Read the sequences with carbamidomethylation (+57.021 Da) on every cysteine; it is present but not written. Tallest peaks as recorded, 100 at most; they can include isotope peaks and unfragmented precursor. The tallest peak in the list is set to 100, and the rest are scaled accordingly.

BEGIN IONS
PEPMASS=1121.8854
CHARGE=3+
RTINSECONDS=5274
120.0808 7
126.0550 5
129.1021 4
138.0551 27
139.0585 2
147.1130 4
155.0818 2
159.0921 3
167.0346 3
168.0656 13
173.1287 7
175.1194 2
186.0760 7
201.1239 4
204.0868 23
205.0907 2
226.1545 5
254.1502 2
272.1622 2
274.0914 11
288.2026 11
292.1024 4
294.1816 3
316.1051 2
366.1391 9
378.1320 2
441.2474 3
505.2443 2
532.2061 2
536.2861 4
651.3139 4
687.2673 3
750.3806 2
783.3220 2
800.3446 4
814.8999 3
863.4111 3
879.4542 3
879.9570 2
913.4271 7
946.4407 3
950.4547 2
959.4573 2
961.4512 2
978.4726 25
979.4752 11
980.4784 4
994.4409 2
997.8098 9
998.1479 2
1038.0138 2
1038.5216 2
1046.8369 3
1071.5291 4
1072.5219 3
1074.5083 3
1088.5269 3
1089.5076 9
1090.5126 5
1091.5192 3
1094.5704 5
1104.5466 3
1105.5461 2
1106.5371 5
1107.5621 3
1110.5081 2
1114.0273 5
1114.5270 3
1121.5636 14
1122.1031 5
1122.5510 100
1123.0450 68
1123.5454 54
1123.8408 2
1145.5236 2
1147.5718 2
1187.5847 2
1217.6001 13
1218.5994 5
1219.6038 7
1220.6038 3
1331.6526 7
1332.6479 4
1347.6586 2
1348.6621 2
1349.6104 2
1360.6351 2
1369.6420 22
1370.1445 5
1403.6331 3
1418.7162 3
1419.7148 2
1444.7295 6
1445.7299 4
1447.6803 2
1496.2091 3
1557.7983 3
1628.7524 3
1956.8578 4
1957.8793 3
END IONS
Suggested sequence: TVASNVEEQIKPMATSMQAQIQPMVDNFQK
Conf.: 98%
Also possible: none
Formula: C143H235N39O48S3 | Theoretical neutral mass: 3362.6309 Da | Matched intensity: 20% | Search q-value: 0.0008 | Residues the ladder does not order: T1-V2, S4-I10, K11-Q18, P23-M24, N27-Q29
Fragment annotation: immonium F at 120.0808; y1-H2O at 129.1021; y1 at 147.1130; a2 at 173.1287; b2 at 201.1239; b3-H2O at 254.1502; b3 at 272.1622; internal QAQI at 441.2474; y4 at 536.2861; y5 at 651.3139; y6 at 750.3806; y7-H2O at 863.4111; y8-NH3 at 961.4512; y8 at 978.4726; y8 iso1 at 979.4752; y8 iso2 at 980.4784; b10 at 1071.5291; y19-NH3++ at 1074.5083; y9-H2O at 1088.5269; y9-NH3 at 1089.5076; y9-NH3 iso1 at 1090.5126; y9-NH3 iso2 at 1091.5192; y9 at 1106.5371; y10 at 1219.6038; y10 iso1 at 1220.6038; y11 at 1347.6586; b25-NH3++ at 1348.6621; y12 at 1418.7162; y12 iso1 at 1419.7148

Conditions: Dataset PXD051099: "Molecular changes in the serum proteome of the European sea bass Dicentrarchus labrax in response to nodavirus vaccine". Origin (species): Dicentrarchus labrax. Conditions of this sample: material: blood serum. Digestion: trypsin. For these measurements the instrument was Orbitrap Exploris 480.